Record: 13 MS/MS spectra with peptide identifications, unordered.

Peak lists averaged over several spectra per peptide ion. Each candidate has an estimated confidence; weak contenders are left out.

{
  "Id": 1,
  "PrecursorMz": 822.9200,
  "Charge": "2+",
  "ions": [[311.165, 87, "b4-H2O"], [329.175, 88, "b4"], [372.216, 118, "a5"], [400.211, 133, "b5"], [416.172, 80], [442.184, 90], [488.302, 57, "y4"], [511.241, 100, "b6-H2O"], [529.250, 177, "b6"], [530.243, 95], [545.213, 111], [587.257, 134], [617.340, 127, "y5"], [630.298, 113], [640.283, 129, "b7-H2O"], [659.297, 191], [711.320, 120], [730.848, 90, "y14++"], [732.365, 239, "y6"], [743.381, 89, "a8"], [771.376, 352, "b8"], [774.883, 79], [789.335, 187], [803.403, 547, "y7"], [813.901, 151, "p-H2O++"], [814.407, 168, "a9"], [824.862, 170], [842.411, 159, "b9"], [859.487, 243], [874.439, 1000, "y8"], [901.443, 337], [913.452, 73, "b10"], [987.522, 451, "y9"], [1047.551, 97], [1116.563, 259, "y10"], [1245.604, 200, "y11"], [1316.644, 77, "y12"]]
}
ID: LAGSAEEIAADEELVK, probability 99%
Modifications: none
Matched intensity: 70%
Backbone bonds with an ion: 10 of 15

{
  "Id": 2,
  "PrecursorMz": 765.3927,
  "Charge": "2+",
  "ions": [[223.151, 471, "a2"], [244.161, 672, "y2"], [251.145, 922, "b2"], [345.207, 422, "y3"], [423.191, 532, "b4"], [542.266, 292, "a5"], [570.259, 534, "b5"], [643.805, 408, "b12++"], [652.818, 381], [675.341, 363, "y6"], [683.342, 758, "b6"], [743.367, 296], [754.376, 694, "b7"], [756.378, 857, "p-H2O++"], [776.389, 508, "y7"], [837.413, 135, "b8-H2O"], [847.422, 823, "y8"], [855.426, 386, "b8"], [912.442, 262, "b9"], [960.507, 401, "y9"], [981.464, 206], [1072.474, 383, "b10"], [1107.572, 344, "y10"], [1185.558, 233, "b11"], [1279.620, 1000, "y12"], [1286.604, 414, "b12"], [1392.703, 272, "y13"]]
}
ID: HLGDFLATGC[+57.0215]ITPK, probability 99%
Modifications: carbamidomethylation on C10
Matched intensity: 93%
Backbone bonds with an ion: 11 of 13

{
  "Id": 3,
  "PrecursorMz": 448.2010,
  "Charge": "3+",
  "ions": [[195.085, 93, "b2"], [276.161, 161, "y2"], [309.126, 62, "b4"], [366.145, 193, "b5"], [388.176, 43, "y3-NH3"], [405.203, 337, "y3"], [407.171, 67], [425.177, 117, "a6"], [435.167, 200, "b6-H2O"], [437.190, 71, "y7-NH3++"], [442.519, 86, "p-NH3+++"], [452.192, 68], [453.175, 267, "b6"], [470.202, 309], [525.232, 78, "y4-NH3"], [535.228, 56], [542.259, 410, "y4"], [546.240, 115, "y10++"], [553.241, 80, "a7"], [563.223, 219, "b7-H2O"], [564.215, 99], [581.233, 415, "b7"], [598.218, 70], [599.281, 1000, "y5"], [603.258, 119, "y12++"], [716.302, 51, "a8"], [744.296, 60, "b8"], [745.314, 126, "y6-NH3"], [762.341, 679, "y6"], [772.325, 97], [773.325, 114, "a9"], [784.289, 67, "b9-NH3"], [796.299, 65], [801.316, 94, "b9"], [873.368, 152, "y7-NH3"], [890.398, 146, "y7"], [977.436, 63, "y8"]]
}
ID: HGGGGSQYGHETR, probability 99%
Modifications: none
Matched intensity: 87%
Backbone bonds with an ion: 11 of 12

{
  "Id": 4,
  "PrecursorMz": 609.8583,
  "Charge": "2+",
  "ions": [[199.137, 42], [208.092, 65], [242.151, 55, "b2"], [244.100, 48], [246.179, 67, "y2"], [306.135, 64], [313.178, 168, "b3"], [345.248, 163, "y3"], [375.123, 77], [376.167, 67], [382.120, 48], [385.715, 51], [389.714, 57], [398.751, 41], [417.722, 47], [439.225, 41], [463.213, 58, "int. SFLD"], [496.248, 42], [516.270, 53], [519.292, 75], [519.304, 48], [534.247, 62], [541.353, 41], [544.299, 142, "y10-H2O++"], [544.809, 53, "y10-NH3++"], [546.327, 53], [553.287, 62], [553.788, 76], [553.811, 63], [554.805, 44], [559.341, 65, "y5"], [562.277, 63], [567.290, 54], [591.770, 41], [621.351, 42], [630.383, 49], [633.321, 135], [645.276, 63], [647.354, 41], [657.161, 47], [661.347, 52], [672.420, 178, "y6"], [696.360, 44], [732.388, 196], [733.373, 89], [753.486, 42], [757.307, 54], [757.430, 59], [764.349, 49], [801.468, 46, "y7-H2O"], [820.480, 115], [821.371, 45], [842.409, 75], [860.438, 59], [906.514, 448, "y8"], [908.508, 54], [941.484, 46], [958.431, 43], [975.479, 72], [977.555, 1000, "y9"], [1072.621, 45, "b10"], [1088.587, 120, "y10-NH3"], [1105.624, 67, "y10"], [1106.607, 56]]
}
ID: IQASFLDVVVK, probability 99%
Modifications: none
Matched intensity: 48%
Backbone bonds with an ion: 8 of 10

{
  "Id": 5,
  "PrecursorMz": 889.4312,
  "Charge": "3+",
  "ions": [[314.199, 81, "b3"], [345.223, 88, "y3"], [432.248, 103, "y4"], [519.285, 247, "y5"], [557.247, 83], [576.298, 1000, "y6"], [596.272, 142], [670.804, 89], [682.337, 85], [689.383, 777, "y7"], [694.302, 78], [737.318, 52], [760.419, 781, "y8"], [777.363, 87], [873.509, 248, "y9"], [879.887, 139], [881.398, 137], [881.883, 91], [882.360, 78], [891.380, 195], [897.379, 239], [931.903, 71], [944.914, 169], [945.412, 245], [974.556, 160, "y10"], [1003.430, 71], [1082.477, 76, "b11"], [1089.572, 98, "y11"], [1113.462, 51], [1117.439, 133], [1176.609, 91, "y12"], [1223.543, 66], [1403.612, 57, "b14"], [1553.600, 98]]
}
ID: IVTYGDGSSTTGTYSSDTLALGSSAVR, probability 99%
Modifications: none
Matched intensity: 61%
Backbone bonds with an ion: 13 of 26

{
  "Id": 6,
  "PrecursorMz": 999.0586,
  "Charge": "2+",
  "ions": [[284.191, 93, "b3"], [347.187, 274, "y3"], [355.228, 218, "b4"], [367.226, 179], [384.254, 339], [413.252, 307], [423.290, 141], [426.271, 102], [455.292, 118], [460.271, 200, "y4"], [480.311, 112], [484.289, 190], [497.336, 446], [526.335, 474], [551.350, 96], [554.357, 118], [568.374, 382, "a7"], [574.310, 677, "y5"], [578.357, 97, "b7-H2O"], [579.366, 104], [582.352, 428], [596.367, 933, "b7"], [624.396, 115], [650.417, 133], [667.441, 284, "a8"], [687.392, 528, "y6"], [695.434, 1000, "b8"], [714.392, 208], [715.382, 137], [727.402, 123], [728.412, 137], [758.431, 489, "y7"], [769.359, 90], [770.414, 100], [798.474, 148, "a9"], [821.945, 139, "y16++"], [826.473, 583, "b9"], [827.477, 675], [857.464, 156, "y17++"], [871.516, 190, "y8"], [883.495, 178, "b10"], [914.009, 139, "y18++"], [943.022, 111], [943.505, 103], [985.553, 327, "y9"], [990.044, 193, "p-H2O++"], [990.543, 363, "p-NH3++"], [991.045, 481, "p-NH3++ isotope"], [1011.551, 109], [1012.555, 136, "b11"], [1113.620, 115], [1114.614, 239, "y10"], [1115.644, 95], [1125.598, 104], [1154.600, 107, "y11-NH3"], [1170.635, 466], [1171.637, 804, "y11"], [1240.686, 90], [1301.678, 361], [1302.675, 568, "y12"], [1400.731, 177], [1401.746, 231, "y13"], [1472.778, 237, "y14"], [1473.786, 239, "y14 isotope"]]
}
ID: IGLAGLAVMGQ[+0.9840]NLALNIAEK, probability 90%; or IGLAGLAVMGQN[+0.9840]LALNIAEK, probability 10%
Positional isomers that this scan does not fully resolve.
Modifications: deamidation on Q11
Matched intensity: 62%
Backbone bonds with an ion: 15 of 19

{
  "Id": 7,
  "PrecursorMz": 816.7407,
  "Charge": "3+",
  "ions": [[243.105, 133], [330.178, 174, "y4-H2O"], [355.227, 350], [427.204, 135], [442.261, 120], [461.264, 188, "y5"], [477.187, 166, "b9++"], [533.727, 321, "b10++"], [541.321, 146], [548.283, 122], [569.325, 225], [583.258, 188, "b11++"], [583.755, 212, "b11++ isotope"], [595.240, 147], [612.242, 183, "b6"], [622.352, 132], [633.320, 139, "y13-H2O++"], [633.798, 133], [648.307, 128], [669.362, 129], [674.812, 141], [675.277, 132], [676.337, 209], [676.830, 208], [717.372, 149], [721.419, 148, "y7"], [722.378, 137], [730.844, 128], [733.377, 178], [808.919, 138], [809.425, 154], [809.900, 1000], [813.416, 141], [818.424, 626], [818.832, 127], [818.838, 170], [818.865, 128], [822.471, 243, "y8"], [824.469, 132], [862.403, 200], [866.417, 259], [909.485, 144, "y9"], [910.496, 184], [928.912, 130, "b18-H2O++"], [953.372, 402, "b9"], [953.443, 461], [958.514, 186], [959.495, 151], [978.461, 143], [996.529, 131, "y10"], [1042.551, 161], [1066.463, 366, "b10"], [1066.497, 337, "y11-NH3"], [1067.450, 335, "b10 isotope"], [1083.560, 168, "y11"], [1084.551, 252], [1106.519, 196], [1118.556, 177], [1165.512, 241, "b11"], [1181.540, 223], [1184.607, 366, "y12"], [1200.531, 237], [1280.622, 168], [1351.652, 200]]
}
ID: HAC[+57.0215]VGSPEDLVVTSSSTFLLGSGK, probability 90%
Modifications: carbamidomethylation on C3
Matched intensity: 34%
Backbone bonds with an ion: 11 of 23

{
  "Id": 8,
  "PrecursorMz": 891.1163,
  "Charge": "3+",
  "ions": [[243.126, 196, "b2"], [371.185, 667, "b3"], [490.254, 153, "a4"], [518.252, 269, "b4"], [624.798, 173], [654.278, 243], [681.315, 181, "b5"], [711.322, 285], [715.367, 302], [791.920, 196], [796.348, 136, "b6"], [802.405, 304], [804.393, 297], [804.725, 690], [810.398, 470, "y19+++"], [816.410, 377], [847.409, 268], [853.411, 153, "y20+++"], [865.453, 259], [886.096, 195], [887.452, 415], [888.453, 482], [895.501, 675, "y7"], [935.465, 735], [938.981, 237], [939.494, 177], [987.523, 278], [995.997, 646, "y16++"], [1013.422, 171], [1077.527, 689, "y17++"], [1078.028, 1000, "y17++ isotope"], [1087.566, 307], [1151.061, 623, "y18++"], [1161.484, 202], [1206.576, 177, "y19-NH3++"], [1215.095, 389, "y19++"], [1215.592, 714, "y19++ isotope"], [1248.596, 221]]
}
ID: LEQFYDFFTFSHLTPPLHYIR, probability 90%
Modifications: none
Matched intensity: 51%
Backbone bonds with an ion: 7 of 20

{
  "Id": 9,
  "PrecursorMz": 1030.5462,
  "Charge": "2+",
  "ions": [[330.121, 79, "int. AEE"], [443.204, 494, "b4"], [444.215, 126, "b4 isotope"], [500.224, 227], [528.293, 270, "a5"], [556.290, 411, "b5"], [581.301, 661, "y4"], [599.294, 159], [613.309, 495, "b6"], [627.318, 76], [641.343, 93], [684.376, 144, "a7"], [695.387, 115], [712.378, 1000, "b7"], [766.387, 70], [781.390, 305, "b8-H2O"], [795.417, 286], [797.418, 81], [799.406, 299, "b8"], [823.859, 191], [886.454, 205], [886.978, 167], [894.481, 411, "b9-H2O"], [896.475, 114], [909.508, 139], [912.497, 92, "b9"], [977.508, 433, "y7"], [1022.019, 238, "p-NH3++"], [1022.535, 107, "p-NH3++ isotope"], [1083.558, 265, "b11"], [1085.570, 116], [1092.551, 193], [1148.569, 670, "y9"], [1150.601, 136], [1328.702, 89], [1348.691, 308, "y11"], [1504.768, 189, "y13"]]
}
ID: LAEEIGVSIGNPWITWFK, probability 90%
Modifications: none
Matched intensity: 74%
Backbone bonds with an ion: 8 of 17

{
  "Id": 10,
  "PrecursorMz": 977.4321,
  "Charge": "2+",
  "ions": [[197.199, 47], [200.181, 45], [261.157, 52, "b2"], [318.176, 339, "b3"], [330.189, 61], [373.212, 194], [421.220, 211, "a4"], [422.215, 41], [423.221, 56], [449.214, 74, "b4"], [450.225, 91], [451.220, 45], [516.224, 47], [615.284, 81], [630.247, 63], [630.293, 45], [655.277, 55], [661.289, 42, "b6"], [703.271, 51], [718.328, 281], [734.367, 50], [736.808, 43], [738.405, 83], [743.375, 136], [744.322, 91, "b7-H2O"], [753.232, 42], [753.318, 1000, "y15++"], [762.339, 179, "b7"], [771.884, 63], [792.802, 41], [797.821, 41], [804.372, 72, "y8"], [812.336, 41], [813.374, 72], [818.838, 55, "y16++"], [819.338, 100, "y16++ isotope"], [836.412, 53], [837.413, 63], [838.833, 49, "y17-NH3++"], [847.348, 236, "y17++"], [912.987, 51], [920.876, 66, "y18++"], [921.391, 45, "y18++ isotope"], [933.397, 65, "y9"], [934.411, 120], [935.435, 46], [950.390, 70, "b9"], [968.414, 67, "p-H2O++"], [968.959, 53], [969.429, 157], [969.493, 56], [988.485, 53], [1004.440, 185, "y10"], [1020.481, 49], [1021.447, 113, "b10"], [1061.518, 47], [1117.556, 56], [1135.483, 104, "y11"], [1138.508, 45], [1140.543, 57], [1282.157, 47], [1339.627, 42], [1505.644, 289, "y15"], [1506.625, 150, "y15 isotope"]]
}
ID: LFGMPDTGMAEEAEDAAAK, probability 99%
Modifications: none
Matched intensity: 57%
Backbone bonds with an ion: 10 of 18

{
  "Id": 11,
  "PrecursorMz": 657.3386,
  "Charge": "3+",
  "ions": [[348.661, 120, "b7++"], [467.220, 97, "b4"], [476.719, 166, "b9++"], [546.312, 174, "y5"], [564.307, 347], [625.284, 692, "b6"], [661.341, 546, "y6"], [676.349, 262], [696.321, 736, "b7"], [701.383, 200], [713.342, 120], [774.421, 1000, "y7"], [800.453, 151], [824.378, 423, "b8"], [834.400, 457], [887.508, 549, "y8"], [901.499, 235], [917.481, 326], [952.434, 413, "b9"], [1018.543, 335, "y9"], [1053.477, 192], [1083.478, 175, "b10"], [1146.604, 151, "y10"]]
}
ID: HISETGAQQMLLDTQAVK, probability 99%
Modifications: none
Matched intensity: 71%
Backbone bonds with an ion: 9 of 17

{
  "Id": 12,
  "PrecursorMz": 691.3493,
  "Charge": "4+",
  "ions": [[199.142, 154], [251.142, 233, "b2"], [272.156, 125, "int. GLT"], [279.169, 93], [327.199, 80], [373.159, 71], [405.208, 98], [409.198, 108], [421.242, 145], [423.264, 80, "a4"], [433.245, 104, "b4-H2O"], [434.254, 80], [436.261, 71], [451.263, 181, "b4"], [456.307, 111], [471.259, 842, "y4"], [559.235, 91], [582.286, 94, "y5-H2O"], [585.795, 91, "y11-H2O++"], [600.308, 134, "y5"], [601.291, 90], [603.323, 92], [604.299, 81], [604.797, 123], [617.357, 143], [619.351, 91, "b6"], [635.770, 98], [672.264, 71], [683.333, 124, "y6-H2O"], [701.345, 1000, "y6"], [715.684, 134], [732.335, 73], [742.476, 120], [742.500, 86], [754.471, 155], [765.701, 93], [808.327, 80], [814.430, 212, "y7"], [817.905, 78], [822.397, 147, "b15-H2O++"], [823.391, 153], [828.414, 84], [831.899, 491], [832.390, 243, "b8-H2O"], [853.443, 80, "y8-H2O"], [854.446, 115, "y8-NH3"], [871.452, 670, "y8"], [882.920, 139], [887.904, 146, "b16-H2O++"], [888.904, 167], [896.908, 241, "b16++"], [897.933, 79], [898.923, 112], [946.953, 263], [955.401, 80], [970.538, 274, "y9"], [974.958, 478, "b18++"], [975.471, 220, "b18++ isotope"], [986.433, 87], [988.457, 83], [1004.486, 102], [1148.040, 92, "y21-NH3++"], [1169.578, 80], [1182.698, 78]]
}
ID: HLSIPAAC[+57.0215]FTHPEISMVGLTEPQAR, probability 90%
Modifications: carbamidomethylation on C8
Matched intensity: 57%
Backbone bonds with an ion: 9 of 24

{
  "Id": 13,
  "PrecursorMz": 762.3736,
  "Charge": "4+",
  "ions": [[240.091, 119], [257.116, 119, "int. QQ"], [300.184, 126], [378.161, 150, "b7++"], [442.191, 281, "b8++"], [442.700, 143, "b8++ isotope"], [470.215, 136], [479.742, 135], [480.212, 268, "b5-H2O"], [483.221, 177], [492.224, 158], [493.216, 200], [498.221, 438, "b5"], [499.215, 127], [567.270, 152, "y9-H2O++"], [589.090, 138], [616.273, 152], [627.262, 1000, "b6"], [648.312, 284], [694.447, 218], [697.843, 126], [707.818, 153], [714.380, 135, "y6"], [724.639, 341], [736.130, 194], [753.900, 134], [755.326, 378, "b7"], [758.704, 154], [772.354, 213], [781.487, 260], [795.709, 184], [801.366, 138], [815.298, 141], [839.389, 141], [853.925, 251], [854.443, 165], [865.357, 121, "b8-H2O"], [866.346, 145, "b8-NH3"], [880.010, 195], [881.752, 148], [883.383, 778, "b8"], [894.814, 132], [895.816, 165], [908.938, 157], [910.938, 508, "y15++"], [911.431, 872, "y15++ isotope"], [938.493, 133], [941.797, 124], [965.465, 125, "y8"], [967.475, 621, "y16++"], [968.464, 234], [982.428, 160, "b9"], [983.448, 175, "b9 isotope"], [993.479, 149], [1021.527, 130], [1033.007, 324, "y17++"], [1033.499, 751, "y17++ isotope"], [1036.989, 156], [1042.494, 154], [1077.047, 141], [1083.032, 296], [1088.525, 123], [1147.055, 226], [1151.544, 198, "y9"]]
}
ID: HTTSAEQQVMLDAELQLWNHTFGYVK, probability 90%
Modifications: none
Matched intensity: 52%
Backbone bonds with an ion: 10 of 25

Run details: The specimen is from Zea mays. Fragmentation used: CID.